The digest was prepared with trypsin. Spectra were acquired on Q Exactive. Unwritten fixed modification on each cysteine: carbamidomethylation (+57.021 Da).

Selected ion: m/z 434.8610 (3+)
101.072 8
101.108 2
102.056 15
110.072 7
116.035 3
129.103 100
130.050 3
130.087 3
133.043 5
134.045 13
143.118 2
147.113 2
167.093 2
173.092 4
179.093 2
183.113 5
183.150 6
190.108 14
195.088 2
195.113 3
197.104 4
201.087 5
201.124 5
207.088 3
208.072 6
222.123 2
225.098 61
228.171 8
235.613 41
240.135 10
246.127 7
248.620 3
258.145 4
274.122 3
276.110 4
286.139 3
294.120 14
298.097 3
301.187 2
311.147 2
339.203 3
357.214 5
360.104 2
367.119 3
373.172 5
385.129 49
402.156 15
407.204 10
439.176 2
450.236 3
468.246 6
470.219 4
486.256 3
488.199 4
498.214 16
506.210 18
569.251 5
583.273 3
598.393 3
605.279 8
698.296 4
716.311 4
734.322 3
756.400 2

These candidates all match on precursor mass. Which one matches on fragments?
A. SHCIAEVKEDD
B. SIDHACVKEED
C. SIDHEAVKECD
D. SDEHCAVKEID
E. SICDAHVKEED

Which one? A, SHCIAEVKEDD. For the b and y ions, the match counts are 9 for A, 2 for B, 3 for C, 1 for D and 2 for E.

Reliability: 99%
Fragment assignments: {"immonium K": 101.108, "immonium E": 102.056, "immonium H": 110.072, "y(1)-H2O": 116.035, "immonium C(cam)": 133.043, "y(1)": 134.045, "a(2)": 197.104, "b(2)-H2O": 207.088, "b(2)": 225.098, "internal EVK-H2O": 339.203, "internal EVK": 357.214, "y(3)-H2O": 360.104, "b(3)-H2O": 367.119, "internal KED": 373.172, "b(3)": 385.129, "a(4)": 470.219, "internal EVKE": 486.256, "y(4)-H2O": 488.199, "b(4)": 498.214, "y(4)": 506.210, "b(5)": 569.251, "y(5)": 605.279, "b(6)": 698.296, "y(6)-H2O": 716.311, "y(6)": 734.322}